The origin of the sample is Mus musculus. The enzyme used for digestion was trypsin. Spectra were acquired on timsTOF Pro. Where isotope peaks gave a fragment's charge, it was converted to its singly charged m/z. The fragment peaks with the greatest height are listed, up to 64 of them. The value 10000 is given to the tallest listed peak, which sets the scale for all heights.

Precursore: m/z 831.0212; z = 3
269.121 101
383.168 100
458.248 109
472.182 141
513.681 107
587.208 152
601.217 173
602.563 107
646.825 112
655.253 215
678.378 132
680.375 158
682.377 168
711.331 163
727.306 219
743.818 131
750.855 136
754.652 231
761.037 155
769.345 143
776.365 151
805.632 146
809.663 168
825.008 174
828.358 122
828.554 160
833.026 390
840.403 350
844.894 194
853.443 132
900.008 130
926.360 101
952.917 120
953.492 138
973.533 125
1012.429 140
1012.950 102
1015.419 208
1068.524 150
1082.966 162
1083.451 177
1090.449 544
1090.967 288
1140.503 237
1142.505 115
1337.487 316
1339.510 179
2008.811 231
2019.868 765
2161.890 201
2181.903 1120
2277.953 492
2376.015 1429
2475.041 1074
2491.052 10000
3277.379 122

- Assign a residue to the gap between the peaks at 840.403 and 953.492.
  Here the gap is 113.089, a match for leucine or isoleucine (L/I) with its residue mass of 113.084.

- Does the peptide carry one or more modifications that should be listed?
  Yes, it carries carbamidomethylation on C4 and carbamidomethylation on C15.

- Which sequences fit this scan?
  DPVC[Carbamidomethyl]DTDHMEHSNLC[Carbamidomethyl]TLYQR (near certain)

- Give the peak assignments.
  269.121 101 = ?
383.168 100 = ?
458.248 109 = ?
472.182 141 = b4
513.681 107 = ?
587.208 152 = b5
601.217 173 = ?
602.563 107 = ?
646.825 112 = ?
655.253 215 = ?
678.378 132 = ?
680.375 158 = y5
682.377 168 = ?
711.331 163 = ?
727.306 219 = y17³⁺
743.818 131 = ?
750.855 136 = ?
754.652 231 = ?
761.037 155 = ?
769.345 143 = ?
776.365 151 = y12²⁺
805.632 146 = ?
809.663 168 = ?
825.008 174 = parent-H2O³⁺
828.358 122 = ?
828.554 160 = ?
833.026 390 = ?
840.403 350 = y6
844.894 194 = y13²⁺
853.443 132 = ?
900.008 130 = ?
926.360 101 = ?
952.917 120 = y15²⁺
953.492 138 = y7
973.533 125 = ?
1012.429 140 = ?
1012.950 102 = ?
1015.419 208 = ?
1068.524 150 = ?
1082.966 162 = ?
1083.451 177 = ?
1090.449 544 = y17²⁺
1090.967 288 = ?
1140.503 237 = ?
1142.505 115 = ?
1337.487 316 = b11
1339.510 179 = ?
2008.811 231 = b17-NH3
2019.868 765 = y16
2161.890 201 = y17-H2O
2181.903 1120 = ?
2277.953 492 = ?
2376.015 1429 = y19
2475.041 1074 = ?
2491.052 10000 = parent
3277.379 122 = ?